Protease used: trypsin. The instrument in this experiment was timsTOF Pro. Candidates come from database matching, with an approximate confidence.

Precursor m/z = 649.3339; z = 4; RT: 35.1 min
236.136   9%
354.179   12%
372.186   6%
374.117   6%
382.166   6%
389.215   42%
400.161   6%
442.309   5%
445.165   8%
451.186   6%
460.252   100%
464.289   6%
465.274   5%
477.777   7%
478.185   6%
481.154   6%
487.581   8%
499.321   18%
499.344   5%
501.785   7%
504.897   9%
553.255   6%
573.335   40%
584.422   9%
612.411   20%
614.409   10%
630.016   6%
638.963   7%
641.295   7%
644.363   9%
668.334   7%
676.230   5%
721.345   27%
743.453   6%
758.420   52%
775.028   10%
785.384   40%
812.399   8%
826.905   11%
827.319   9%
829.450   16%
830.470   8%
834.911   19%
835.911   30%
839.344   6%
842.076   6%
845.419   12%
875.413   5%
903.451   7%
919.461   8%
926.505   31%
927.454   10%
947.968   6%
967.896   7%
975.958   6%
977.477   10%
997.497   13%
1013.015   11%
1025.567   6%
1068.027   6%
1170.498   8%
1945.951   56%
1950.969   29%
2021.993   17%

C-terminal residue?
Arginine (R)

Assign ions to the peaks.
354.179 = internal-PAGGA; 372.186 = y(3)-NH3; 389.215 = y(3); 460.252 = y(4); 499.321 = b(5); 573.335 = y(5); 612.411 = b(6); 644.363 = y(6); 721.345 = b(13)^2+; 743.453 = b(7); 758.420 = y(8); 785.384 = b(14)^2+; 829.450 = y(9); 830.470 = b(8); 834.911 = b(15)^2+; 926.505 = y(10); 1025.567 = y(11); 1068.027 = b(21)^2+; 1950.969 = b(19); 2021.993 = b(20)

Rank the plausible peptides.
1. KLGSLIMSC[Carbamidomethyl]ADQHQVPAGGALAVDR, probability 99%

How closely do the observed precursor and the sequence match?
theoretical_mz=649.3349; error=-1.5 ppm.

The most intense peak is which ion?
It is y(4) at m/z 460.252: the last 4 residues (AVDR), charge 1+.

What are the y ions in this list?
y3, y4, y5, y6, y8, y9, y10 and y11.